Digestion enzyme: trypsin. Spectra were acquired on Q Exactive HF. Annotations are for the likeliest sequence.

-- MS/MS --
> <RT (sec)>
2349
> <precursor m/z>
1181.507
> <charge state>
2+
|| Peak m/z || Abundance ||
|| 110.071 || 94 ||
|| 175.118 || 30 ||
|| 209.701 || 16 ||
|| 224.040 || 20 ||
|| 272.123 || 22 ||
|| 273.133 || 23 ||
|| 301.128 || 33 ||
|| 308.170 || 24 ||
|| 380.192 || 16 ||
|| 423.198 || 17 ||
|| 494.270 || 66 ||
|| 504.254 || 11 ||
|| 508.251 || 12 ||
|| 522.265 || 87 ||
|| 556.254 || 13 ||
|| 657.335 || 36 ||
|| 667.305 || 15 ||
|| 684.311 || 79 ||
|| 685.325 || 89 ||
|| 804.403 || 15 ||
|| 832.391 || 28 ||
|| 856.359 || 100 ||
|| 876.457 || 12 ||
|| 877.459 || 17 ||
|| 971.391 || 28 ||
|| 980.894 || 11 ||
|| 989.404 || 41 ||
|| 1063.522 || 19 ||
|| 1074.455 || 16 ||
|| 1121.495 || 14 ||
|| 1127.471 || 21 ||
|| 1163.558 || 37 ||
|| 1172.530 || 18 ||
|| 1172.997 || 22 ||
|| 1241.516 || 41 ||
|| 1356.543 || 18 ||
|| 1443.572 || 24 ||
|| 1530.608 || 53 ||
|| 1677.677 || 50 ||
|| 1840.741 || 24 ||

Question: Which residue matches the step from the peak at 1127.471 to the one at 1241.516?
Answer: The spacing comes out at 114.045. That corresponds to asparagine (N), residue mass 114.043.

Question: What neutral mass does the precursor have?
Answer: 2360.999 Da, obtained as 2 × (m/z − 1.00728).

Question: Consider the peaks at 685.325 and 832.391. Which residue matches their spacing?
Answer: The distance between the peaks is 147.066, which fits the residue mass of phenylalanine (F), 147.068.

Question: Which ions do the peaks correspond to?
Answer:
110.07  immonium H
175.12  y1
272.12  b3
273.13  internal-HY-CO
301.13  internal-HY
308.17  internal-GLH
423.20  internal-DGLH
494.27  a5
504.25  b5-H2O
522.27  b5
556.25  y4
657.34  a6
684.31  y5
685.33  b6
804.40  a7
832.39  b7
856.36  y7
971.39  y8
980.89  y17-NH3++
989.40  y17++
1074.46  y19++
1121.50  b10
1127.47  y10
1173.00  prec-NH3++
1241.52  y11
1356.54  y12
1443.57  y13
1530.61  y14
1677.68  y15
1840.74  y16

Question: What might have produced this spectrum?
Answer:
#1 VDGLHYFSSDNGVDGDQSYMR (99%)

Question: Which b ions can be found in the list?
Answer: b3, b5, b6, b7 and b10.

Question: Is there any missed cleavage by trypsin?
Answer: The peptide contains none.

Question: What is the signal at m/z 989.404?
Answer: m/z 989.404: y17++, the last 17 residues (HYFSSDNGVDGDQSYMR), charge 2+.

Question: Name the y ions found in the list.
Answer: y1, y4, y5, y7, y8, y10, y11, y12, y13, y14, y15, y16, y17 and y19.